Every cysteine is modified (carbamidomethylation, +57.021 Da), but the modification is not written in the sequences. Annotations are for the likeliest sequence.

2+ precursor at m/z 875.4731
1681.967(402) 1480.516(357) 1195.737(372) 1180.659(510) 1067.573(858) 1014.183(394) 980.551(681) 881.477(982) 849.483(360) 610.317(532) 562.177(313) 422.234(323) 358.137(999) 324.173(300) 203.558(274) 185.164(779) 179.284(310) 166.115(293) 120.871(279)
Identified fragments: 185.164 = a_2, 358.137 = internal QND, 422.234 = y_4, 610.317 = y_6, 881.477 = y_9, 980.551 = y_10, 1067.573 = y_11, 1180.659 = y_12
Ranking:
* LVQNDLSVASLSTFAGK - 90%
PTMs: none; Elemental formula: C77H128N20O26; Calculated monoisotopic mass: 1748.9309 Da; Precursor mass error: +0.4 ppm; Cleavages seen: 6 of 16; Protein: Thiol peroxidase (tpx, A0A1M7CG98); Protein's organism: Flavobacterium johnsoniae; Order not fixed by the main ion series: L1-D5, A9-L11, S12-T13, F14-K17

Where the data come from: Origin (species): Flavobacterium johnsoniae. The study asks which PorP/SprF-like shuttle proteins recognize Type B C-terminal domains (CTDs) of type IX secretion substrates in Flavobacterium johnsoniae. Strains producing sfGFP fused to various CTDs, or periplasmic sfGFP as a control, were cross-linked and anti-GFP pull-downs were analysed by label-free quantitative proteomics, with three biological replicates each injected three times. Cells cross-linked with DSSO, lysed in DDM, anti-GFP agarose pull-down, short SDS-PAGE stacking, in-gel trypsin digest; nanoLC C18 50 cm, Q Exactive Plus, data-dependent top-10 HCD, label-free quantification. The sample: strain: CJ1827 (streptomycin-resistant derivative of ATCC 17061); material: cell lysate; medium: Casitone Yeast Extract (CYE); extract: anti-GFP co-immunoprecipitation after DSSO cross-linking. The peptides result from digestion with trypsin. The measurements were made on Q Exactive Plus. Processing: isotope clusters collapsed and converted to charge 1; other peaks left as measured.